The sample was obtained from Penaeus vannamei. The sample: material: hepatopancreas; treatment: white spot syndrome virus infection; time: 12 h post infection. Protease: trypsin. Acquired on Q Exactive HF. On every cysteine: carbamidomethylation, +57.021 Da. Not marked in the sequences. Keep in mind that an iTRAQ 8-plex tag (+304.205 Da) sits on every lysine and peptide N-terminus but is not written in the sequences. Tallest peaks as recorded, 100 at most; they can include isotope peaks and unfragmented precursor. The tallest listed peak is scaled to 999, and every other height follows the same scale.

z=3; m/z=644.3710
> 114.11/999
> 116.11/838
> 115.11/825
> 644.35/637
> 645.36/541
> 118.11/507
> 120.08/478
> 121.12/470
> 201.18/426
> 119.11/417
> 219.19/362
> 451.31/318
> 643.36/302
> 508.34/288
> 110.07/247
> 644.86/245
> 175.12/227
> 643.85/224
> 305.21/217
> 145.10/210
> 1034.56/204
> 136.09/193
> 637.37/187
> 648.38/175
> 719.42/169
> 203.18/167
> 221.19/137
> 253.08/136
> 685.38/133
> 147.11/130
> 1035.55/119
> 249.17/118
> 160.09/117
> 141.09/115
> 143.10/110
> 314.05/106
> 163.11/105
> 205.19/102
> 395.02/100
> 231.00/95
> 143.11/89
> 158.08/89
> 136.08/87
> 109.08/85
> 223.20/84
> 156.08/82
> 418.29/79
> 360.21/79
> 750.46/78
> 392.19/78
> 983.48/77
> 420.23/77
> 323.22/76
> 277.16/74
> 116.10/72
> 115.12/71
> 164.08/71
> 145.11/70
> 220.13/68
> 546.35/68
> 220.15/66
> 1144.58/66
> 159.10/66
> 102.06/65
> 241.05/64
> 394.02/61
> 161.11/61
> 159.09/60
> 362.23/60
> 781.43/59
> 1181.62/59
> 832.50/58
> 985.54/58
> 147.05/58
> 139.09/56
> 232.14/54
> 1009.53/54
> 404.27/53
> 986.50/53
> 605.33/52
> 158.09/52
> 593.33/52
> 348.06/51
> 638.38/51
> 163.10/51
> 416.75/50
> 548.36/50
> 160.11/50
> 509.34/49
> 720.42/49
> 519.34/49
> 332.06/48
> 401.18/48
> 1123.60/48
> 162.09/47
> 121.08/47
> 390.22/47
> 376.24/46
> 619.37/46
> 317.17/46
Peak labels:
| m/z | ion |
|---|---|
| 451.31 | y1 |
| 508.34 | y2 |
| 637.37 | y3 |
| 750.46 | y4 |
| 519.34 | b2 |
| 648.38 | b3 |
| 719.42 | b4 |
| 832.50 | b5 |
| 1034.56 | b7 |
| 1181.62 | b8 |
| 619.37 | y3-H2O |
| 102.06 | imm E |
| 305.21 | intact tag |
| 114.11 | tag reporter |
| 115.11 | tag reporter |
| 115.12 | tag reporter |
| 116.10 | tag reporter |
| 116.11 | tag reporter |
| 118.11 | tag reporter |
| 119.11 | tag reporter |
| 121.12 | tag reporter |
| 509.34 | y2 isotope |
| 638.38 | y3 isotope |
| 720.42 | b4 isotope |
Sequence: TLEALSDFLEGK
Probability: 99%
Molecular formula: C73[13C]14H143N19[15N]2O27; Precursor mass error: +2.0 ppm; Matched intensity: 41%; Cleavages seen: 9 of 11; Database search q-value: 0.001; Protein's organism: Penaeus vannamei; Neutral mass: 1930.091 Da; Order not shown by the fragments: T1-L2, S6-D7